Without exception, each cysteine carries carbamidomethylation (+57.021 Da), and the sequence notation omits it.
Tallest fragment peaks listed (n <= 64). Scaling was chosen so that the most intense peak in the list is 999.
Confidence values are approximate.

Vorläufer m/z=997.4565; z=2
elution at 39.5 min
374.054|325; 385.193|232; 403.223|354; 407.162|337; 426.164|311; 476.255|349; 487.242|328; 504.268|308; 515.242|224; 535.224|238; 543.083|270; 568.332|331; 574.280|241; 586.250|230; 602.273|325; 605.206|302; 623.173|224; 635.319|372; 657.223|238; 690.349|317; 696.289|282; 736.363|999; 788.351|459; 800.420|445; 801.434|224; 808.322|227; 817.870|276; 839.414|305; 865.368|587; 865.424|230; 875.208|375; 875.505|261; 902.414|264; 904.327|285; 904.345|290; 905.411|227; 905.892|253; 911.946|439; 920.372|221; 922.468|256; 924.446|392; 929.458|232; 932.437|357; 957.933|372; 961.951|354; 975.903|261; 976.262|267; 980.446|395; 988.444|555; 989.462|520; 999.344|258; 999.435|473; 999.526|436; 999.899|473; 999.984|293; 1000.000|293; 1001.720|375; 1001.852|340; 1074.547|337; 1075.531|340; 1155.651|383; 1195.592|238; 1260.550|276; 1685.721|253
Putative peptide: ALSENSGM(+15.99)NPIQTMTEVR, probability 0.99
Modifications: oxidation on M8
Backbone bonds with an ion: 9 of 17
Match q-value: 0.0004
Neutral mass: 1992.898 Da
Order not fixed by the main ion series: S3-N5, G7-N9, P10-Q12, E16-R18
Labelled peaks: 403.223 = y3 | 487.242 = y4-NH3 | 504.268 = y4 | 515.242 = b5 | 574.280 = a6 | 602.273 = b6 | 635.319 = y5 | 736.363 = y6 | 788.351 = y14-H2O++ | 905.411 = y16++ | 920.372 = b9 | 961.951 = y17++ | 988.444 = parent-H2O++ | 999.435 = b10-H2O | 1074.547 = y9

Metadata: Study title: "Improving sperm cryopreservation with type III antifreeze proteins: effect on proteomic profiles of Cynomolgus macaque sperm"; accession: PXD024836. Sample conditions: organism: Macaca fascicularis; material: sperm. Proteolysis was carried out with trypsin. Spectra were acquired on timsTOF Pro.